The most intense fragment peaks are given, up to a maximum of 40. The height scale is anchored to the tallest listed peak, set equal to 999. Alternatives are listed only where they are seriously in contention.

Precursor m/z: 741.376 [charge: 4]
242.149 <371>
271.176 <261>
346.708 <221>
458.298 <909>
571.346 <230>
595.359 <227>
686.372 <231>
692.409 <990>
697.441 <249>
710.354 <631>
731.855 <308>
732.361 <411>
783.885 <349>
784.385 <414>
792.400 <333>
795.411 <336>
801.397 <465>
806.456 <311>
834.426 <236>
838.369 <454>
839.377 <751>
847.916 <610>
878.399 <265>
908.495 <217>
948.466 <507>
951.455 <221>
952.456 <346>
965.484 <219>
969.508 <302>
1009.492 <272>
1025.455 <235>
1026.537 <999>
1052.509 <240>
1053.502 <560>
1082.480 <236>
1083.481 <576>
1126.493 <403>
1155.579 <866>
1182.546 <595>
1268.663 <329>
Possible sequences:
#1 KVETIDDFKVEDFQIEGYNPHPTIK 0.99
Modifications: none | Elemental formula: C135H204N32O43 | Calculated mass: 2961.4760 Da | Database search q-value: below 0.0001 | From protein: Thymidylate synthase (Tyms, P07607) | Protein positions: 278-302 | Observed mass: 2961.475 Da
Annotation: 458.298: y4; 595.359: y5; 692.409: y6; 346.708: y6^2+; 806.456: y7; 969.508: y8; 1026.537: y9; 1155.579: y10; 1268.663: y11; 571.346: b5; 686.372: b6; 801.397: b7; 948.466: b8; 710.354: b12^2+; 783.885: b13^2+; 847.916: b14^2+; 242.149: int. QI; 784.385: b13^2+ M+1

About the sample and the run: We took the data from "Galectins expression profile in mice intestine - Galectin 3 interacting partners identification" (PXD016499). Sample source (organism): Mus musculus. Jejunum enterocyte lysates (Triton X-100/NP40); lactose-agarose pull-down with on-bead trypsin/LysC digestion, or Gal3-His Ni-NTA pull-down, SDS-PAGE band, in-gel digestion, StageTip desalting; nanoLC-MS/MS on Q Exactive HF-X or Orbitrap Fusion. Recorded for this sample: strain: C57BL/6; material: jejunum enterocytes. Cleavage enzyme: trypsin. The peptide ions were fragmented by HCD.